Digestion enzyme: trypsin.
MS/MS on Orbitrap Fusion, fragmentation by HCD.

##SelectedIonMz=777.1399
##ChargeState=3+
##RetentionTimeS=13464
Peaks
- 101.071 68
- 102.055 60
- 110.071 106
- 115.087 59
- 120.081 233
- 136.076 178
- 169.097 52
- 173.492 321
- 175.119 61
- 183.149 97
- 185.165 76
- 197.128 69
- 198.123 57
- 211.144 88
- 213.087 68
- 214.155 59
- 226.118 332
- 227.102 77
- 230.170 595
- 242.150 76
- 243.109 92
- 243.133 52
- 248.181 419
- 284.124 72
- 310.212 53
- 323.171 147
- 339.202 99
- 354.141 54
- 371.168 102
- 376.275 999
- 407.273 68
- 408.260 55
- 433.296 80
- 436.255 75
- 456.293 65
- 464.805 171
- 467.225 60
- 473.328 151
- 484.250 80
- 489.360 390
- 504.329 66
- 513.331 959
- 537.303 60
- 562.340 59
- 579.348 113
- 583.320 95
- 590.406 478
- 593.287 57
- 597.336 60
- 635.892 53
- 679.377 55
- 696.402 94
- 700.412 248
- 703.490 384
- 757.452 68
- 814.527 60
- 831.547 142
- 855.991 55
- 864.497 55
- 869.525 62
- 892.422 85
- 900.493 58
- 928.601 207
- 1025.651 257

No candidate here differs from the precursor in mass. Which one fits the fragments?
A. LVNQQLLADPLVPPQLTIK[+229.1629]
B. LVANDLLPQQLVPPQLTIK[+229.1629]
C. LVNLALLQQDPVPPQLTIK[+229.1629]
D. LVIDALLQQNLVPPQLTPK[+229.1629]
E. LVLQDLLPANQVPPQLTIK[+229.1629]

The answer is A.

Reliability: 0.99
Peak assignments: 101.07 (imm. Q) | 183.15 (int. PL-CO) | 185.17 (a_2) | 197.13 (int. VP) | 198.12 (int. PQ-CO) | 211.14 (int. PL) | 213.09 (int. DP) | 214.16 (int. QL-CO) | 226.12 (int. PQ) | 230.17 (tag ion) | 242.15 (int. QL) | 243.11 (int. NQ) | 284.12 (int. ADP) | 310.21 (int. PLV) | 323.17 (int. PPQ) | 339.20 (int. PQL) | 371.17 (int. NQQ) | 376.28 (y_1) | 407.27 (y_5-H2O^2+) | 436.26 (int. PPQL) | 456.29 (y_6-NH3^2+) | 464.81 (y_6^2+) | 484.25 (int. NQQL) | 489.36 (y_2) | 504.33 (y_7-H2O^2+) | 513.33 (y_7^2+) | 537.30 (int. PPQLT) | 583.32 (b_5) | 590.41 (y_3) | 679.38 (b_6-NH3) | 696.40 (b_6) | 703.49 (y_4) | 814.53 (y_5-NH3) | 831.55 (y_5) | 928.60 (y_6) | 1025.65 (y_7)